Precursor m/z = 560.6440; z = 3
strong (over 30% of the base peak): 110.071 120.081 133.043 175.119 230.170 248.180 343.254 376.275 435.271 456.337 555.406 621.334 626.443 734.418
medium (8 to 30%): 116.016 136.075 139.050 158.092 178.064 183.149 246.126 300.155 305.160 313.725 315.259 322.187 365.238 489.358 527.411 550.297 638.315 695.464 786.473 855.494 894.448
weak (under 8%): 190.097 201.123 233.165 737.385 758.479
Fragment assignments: F immonium = 120.081, C(cam) immonium = 133.043, y_1-NH3 = 158.092, y_1 = 175.119, tag ion = 230.170, int(LAD) = 300.155, y_2-NH3 = 305.160, a_1 = 315.259, y_2 = 322.187, b_1 = 343.254, y_3 = 435.271, b_2 = 456.337, a_3 = 527.411, y_4 = 550.297, b_3 = 555.406, y_5 = 621.334, b_4 = 626.443, y_6 = 734.418, a_5 = 758.479, b_5 = 786.473, y_7 = 894.448
Candidate peptides:
1) (tmt)-LLVAC(cam)C(cam)LADIFR [0.99]
Mods: a TMT 6/10/11-plex tag on the N-terminus, carbamidomethylation on C5 and carbamidomethylation on C6
Molecular formula: C72[13C]4H127N18[15N]O19S2
Precursor mass error: +0.0 ppm
Share of listed intensity explained: 70%
Bonds covered: 11 of 11
Neutral mass: 1678.910 Da

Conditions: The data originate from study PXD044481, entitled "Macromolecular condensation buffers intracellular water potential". The sample was obtained from Mus musculus. The digesting enzyme was trypsin. Acquisition details: instrument Q Exactive, fragmentation HCD.